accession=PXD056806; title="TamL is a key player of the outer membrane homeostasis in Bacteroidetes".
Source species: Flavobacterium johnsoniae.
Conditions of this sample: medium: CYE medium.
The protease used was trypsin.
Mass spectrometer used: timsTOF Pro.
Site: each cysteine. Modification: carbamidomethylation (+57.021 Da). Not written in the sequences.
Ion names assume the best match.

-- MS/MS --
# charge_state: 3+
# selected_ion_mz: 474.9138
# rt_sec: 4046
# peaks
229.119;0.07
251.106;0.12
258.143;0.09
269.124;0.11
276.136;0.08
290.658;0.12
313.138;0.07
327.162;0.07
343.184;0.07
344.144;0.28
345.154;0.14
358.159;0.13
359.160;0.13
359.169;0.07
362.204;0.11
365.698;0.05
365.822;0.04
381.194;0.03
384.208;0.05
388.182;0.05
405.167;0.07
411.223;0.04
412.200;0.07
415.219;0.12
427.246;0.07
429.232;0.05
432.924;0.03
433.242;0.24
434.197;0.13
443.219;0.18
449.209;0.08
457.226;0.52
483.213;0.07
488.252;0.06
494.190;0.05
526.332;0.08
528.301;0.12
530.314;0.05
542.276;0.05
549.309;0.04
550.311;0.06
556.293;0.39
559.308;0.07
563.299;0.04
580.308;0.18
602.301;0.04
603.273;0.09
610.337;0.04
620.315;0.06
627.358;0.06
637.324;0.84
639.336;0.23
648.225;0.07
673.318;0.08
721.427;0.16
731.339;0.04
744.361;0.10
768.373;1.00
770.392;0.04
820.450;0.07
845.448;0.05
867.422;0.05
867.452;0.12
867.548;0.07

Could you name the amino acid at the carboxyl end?
Lysine (K)

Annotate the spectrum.
* 229.119 = b2
* 258.143 = y2-NH3
* 276.136 = internal-GFA
* 290.658 = y5(2+)
* 344.144 = internal-DEV
* 358.159 = b3
* 362.204 = y3
* 429.232 = a4
* 433.242 = y4
* 457.226 = b4
* 528.301 = a5
* 556.293 = b5
* 580.308 = y5
* 620.315 = y6-NH3
* 637.324 = y6
* 768.373 = y7
* 867.452 = y8

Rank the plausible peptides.
LDEVVVMGFASQK
Match confidence: 0.99